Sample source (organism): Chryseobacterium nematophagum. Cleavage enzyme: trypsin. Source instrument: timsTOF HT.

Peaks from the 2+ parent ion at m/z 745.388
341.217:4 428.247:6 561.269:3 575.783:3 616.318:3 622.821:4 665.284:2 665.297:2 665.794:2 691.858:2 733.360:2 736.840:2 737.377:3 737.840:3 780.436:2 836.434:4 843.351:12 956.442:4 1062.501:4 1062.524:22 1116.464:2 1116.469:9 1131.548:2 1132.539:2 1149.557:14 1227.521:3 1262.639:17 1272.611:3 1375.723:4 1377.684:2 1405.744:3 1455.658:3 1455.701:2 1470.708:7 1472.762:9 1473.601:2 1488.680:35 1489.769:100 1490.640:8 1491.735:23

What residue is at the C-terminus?
That is lysine (K).

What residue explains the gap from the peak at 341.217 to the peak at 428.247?
Observed 87.030, residue mass 87.032, matched to serine (S).

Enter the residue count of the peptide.
It has 13 residues.

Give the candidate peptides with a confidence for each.
NIISPEFKNEGNK, probability 0.99

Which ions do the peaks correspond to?
b3	341.217
b4	428.247
y5	561.269
y11-H2O++	622.821
y7	836.434
y9	1062.524
y10-H2O	1131.548
y10-NH3	1132.539
y10	1149.557
y11	1262.639
y12	1375.723
precursor	1489.769